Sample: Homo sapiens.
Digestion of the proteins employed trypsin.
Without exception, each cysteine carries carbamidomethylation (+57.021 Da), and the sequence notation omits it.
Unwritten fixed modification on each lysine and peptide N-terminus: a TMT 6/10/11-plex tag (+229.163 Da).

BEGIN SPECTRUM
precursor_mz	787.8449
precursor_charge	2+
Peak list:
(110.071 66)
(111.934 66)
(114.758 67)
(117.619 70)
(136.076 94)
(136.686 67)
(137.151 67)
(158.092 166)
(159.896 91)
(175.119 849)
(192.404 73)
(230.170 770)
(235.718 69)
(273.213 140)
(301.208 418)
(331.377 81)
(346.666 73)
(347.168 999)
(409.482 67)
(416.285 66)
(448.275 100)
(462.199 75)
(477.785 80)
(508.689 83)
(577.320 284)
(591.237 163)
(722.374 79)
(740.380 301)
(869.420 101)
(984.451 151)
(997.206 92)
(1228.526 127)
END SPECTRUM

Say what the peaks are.
175.119: y1 | 347.168: y3 | 462.199: y4 | 591.237: y5 | 301.208: b1 | 448.275: b2 | 577.320: b3 | 740.380: b4 | 869.420: b5 | 984.451: b6 | 1228.526: b8 | 158.092: y1-NH3 | 722.374: b4-H2O | 273.213: a1 | 136.076: imm(Y) | 230.170: tag ion

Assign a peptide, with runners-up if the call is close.
AFEYEDEDGDR [confident]